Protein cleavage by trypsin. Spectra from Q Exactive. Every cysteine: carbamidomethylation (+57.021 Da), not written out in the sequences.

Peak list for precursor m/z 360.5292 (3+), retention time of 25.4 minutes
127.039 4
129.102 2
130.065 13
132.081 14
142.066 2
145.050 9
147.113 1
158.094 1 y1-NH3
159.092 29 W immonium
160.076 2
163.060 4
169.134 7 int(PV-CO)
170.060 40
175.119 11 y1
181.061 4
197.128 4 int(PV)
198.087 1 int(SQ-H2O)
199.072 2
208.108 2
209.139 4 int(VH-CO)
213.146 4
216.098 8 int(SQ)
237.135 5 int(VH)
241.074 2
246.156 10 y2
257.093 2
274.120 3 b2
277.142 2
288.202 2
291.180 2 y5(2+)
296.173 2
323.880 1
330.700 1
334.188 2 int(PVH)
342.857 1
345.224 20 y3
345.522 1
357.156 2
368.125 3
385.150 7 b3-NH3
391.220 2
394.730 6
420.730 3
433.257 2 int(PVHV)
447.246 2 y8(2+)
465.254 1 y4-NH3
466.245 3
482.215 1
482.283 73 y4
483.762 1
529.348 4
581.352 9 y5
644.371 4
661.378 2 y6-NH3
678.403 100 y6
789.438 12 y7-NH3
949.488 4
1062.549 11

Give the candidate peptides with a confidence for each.
1. WSQPVHVAR [high, 99%]